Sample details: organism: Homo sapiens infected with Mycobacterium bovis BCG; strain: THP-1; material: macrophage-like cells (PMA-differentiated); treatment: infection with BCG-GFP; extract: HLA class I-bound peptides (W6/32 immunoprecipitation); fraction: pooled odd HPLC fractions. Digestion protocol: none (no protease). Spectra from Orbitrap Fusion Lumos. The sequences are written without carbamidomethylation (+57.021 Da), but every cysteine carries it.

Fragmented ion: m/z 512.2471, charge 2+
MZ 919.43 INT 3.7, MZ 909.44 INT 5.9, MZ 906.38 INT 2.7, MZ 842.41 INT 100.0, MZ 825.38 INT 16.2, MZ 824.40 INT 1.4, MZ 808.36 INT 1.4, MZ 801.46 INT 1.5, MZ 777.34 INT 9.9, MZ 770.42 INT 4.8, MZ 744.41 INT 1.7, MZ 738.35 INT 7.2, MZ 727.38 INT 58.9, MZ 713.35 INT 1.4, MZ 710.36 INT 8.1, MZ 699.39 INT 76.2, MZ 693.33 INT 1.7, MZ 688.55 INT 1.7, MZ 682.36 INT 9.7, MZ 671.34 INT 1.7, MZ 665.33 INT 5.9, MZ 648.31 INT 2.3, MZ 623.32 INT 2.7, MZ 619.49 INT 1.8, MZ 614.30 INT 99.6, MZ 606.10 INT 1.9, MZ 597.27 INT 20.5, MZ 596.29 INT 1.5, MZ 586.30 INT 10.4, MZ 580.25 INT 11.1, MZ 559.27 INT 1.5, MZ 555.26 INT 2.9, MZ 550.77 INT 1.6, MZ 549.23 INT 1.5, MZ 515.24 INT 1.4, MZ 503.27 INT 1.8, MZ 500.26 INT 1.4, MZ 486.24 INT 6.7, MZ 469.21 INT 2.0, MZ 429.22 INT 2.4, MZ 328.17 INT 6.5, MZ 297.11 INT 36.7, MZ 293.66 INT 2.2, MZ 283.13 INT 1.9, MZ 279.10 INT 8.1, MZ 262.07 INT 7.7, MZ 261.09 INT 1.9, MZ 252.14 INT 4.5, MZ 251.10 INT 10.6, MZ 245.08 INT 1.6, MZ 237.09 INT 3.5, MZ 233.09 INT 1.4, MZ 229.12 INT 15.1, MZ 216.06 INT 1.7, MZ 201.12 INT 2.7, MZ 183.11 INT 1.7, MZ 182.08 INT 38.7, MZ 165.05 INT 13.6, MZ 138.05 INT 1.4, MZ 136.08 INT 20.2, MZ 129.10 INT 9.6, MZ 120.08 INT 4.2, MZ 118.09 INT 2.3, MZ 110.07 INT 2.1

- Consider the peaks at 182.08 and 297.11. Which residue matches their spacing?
  A gap of 115.03 fits aspartate (D), residue mass 115.03.

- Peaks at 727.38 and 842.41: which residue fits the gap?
  The gap equals 115.03 and corresponds to aspartate (D), which has a residue mass of 115.03.

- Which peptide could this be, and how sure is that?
  NGRTGQIDY (confidence 99%)

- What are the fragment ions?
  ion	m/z
imm. Y	136.08
y1	182.08
int(ID-CO)	201.12
int(ID)	229.12
y2-H2O	279.10
y2	297.11
b3	328.17
b4	429.22
b5-NH3	469.21
b5	486.24
a6	586.30
b6-H2O	596.29
b6-NH3	597.27
b6	614.30
a7	699.39
b7-NH3	710.36
b7	727.38
b8-H2O	824.40
b8-NH3	825.38
b8	842.41
y8	909.44

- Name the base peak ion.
  m/z: 842.41 | Ion: b8 | Description: the first 8 residues (NGRTGQID), charge 1+